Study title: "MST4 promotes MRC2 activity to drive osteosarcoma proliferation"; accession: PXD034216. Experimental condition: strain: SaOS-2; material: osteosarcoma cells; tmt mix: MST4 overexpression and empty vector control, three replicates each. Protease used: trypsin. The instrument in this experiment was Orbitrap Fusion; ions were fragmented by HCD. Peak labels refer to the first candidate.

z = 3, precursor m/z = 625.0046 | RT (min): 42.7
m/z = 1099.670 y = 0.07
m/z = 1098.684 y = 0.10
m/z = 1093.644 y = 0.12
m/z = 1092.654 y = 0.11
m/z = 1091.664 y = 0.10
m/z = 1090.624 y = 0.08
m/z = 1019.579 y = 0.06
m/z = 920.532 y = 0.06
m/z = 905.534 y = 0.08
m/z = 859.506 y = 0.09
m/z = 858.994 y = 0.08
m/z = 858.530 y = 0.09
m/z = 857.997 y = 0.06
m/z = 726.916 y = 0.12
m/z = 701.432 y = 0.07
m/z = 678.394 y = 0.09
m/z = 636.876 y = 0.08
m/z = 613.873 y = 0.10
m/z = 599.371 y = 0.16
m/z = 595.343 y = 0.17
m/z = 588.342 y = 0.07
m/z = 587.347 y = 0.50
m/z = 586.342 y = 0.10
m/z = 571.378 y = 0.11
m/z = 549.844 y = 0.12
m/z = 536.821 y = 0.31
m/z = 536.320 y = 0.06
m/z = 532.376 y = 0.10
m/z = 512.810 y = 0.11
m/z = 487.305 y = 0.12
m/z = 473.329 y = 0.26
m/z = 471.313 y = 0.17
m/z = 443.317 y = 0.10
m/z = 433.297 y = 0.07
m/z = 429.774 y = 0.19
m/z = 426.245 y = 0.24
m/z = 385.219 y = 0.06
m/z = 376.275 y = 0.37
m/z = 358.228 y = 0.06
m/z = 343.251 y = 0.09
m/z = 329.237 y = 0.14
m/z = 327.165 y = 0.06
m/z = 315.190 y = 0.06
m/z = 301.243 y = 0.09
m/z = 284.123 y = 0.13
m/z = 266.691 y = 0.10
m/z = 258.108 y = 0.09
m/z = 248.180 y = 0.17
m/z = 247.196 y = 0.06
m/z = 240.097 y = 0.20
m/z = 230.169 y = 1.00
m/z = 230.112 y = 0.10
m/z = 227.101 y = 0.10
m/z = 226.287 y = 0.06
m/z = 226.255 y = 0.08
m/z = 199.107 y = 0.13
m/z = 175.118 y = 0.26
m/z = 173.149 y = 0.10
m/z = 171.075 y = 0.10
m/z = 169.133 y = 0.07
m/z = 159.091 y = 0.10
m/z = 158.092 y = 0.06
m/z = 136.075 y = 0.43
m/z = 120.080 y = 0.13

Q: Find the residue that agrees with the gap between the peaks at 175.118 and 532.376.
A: gap=357.258; residue=lysine (K) with a TMT 6/10/11-plex tag; residue mass=357.258

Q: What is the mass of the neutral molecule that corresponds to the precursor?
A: With 1.00728 as the proton mass, (m/z − 1.00728) × 3 = 1871.992 Da.

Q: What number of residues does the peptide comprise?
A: The peptide has 16 residues.

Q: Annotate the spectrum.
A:
175.118	y1
532.376	y2
266.691	y2++
1098.684	y8
549.844	y8++
613.873	y10++
678.394	y11++
726.916	y12++
171.075	b2
258.108	b3
158.092	y1-NH3
240.097	b3-H2O
230.112	a3
284.123	int PEG
136.075	immonium Y
230.169	cleaved tag

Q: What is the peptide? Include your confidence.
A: (ac)-AGSYPEGAPAVLADK(tmt)R (99%)

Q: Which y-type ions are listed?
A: y1, y2, y8, y10, y11 and y12.